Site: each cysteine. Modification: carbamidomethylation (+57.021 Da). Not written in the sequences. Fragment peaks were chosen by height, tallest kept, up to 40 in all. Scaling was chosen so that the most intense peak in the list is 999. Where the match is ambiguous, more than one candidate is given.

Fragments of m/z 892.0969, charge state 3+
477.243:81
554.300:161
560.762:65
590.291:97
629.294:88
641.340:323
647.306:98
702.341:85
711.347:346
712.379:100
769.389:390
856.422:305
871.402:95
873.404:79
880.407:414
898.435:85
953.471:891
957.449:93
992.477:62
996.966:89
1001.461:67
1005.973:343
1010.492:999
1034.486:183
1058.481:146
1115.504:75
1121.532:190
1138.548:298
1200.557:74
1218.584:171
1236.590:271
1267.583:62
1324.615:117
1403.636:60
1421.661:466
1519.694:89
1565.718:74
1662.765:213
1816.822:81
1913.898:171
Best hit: not identified

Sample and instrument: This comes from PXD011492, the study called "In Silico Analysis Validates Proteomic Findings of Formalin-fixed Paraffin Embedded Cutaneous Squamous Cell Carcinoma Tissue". Biological source: Homo sapiens. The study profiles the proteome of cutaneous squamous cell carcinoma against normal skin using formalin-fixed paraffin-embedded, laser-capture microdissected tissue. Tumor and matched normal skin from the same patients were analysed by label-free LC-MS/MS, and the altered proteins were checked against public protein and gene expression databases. Sample details: material: skin tissue, formalin-fixed paraffin-embedded, laser-capture microdissected; clinical group: normal skin. The protease used was trypsin. Acquisition instrument: LTQ Orbitrap.